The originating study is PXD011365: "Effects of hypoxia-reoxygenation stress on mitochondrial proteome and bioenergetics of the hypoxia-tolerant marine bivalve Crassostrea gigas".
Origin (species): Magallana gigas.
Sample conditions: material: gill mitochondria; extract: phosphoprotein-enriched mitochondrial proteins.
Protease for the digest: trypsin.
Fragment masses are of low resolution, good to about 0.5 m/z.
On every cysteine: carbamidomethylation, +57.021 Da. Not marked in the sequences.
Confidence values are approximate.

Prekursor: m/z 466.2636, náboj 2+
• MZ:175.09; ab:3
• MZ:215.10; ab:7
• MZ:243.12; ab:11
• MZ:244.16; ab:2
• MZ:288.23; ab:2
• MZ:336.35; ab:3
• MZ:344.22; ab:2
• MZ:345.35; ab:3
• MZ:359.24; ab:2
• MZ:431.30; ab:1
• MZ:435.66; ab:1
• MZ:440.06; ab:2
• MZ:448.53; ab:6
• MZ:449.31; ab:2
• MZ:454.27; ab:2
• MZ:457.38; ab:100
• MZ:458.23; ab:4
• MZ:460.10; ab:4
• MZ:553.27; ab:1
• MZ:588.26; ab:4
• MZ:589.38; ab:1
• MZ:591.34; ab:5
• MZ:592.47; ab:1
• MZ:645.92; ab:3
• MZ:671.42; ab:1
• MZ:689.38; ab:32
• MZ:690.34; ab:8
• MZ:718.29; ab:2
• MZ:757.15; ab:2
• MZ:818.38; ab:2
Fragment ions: y1 175.09, a2 215.10, b2 243.12, y2 288.23, y6-H2O++ 336.35, y6++ 345.35, y3 359.24, b4-H2O 454.27, precursor-H2O++ 457.38, y5 588.26, y5 isotope 589.38, y6 689.38, y6 isotope 690.34
Interpretation: IETQTAIR, 99%
Theoretical neutral mass: 930.5134 Da; Explained intensity: 81%; Bonds covered: 5 of 7; Observed mass: 930.513 Da; Order not fixed by the main ion series: I1-E2, Q4-T5